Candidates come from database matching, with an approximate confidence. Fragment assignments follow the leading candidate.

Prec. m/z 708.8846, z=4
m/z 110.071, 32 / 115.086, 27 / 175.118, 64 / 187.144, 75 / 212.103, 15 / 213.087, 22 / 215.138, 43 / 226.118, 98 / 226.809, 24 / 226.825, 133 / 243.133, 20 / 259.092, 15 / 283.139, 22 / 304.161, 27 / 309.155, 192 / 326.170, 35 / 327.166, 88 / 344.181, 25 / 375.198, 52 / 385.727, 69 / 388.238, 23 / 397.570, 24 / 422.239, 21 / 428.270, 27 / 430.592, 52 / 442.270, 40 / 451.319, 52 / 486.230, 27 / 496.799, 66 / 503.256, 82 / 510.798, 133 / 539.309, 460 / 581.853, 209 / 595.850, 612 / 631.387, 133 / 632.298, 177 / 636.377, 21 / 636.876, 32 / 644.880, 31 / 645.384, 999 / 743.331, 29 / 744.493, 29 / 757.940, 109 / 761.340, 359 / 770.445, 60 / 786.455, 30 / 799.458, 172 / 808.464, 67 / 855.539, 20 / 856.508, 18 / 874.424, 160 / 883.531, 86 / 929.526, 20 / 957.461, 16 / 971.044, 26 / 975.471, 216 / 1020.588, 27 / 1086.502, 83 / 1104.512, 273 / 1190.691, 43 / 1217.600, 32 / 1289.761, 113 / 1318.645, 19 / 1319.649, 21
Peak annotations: 645.384 = b9^2+; 595.850 = b8^2+; 539.309 = b7^2+; 761.340 = y6; 1104.512 = y9; 975.471 = y8; 309.155 = PQT-18 internal; 632.298 = y5; 799.458 = b12-18^2+; 874.424 = y7; 510.798 = b6^2+; 1289.761 = b9; 757.940 = b11^2+; 226.118 = PQ internal; 327.166 = PQT internal; 883.531 = b5; 1086.502 = y9-18; 503.256 = y4; 187.144 = TI-28 internal; 385.727 = b4^2+; 808.464 = b12^2+; 175.118 = y1; 770.445 = b4; 375.198 = y3; 430.592 = b9^3+; 1190.691 = b8; 215.138 = TI internal; 442.270 = b5^2+; 326.170 = TIE-18 internal; 636.876 = b9-17^2+; 110.071 = imm. H; 1217.600 = y10; 743.331 = y6-18; 486.230 = y4-17; 304.161 = y2; 1020.588 = b6; 971.044 = b15-18^2+; 344.181 = TIE internal; 397.570 = b8^3+; 1319.649 = y11 M+1; 636.377 = b9-18^2+; 929.526 = b14^2+; 855.539 = a5; 243.133 = IE internal; 1318.645 = y11; 957.461 = y8-18; 259.092 = EE internal
Likeliest peptide: [+304.2071]-THLNLHGLVPQTIETIEEQAER [high, 99%]
Modifications: a TMTpro tag on the N-terminus
Calculated mass: 2831.5102 Da
Precursor error: -0.3 ppm
Source protein: NAD-dependent malic enzyme (maeA, Q6MJE4)
Protein's organism: Bdellovibrio bacteriovorus
Stretches of unproven order: T1-N4, P10-Q11

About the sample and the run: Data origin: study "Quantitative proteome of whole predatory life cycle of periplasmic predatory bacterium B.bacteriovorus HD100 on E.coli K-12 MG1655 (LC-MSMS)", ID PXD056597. Origin (species): Bdellovibrio bacteriovorus HD100. Sample details: strain: HD100 and K-12 MG1655; material: cell pellet; genotype: wild type; medium: Ca/HEPES buffer. Digestion was done with trypsin. Spectra were acquired on Orbitrap Fusion Lumos.